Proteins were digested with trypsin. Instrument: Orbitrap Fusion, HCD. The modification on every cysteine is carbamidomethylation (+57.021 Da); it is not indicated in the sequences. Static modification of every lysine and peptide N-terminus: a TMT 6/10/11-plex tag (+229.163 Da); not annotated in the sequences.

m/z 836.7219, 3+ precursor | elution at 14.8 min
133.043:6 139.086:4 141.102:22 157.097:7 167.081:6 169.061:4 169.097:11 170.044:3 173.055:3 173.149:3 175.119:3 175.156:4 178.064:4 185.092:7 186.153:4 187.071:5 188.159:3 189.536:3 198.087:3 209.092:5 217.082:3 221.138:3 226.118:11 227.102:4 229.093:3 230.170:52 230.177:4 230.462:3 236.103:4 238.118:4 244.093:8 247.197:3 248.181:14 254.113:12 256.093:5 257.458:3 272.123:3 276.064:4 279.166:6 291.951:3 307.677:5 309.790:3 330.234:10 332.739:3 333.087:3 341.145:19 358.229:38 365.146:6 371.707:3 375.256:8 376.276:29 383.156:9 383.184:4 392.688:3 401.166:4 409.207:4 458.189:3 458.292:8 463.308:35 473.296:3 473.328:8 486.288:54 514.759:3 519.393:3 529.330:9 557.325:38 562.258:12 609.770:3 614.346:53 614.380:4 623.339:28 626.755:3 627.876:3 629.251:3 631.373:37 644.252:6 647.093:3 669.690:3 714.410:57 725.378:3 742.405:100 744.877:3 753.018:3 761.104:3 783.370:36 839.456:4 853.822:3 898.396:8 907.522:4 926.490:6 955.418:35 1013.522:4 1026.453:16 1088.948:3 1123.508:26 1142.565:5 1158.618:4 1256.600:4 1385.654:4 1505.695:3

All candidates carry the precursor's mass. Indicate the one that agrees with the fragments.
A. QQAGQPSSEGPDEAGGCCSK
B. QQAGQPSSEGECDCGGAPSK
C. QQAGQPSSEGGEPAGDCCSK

C
The b and y ion matches total 13 for A, 11 for B and 20 for C.

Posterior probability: 99%
Fragment annotation:
| m/z | ion |
|---|---|
| 376.276 | y1 |
| 463.308 | y2 |
| 623.339 | y3 |
| 783.370 | y4 |
| 898.396 | y5 |
| 955.418 | y6 |
| 1026.453 | y7 |
| 1123.508 | y8 |
| 562.258 | y8++ |
| 358.229 | b1 |
| 486.288 | b2 |
| 557.325 | b3 |
| 614.346 | b4 |
| 742.405 | b5 |
| 839.456 | b6 |
| 926.490 | b7 |
| 1013.522 | b8 |
| 1142.565 | b9 |
| 1256.600 | b11 |
| 1385.654 | b12 |
| 383.184 | y4-H2O++ |
| 725.378 | b5-NH3 |
| 330.234 | a1 |
| 458.292 | a2 |
| 529.330 | a3 |
| 714.410 | a5 |
| 141.102 | PA-CO internal |
| 157.097 | PS-CO internal |
| 167.081 | PS-H2O internal |
| 169.061 | EG-H2O internal |
| 169.097 | PA internal |
| 173.055 | GD internal |
| 185.092 | PS internal |
| 187.071 | EG internal |
| 209.092 | EP-H2O internal |
| 217.082 | SE internal |
| 226.118 | QP internal |
| 227.102 | EP internal |
| 244.093 | EGG internal |
| 254.113 | PSS-H2O internal |
| 272.123 | PSS internal |
| 276.064 | DC internal |
| 333.087 | GDC internal |
| 341.145 | GGEP internal |
| 401.166 | PSSE internal |
| 458.189 | PSSEG internal |
| 133.043 | Imm-C(cam) |
| 230.170 | intact tag |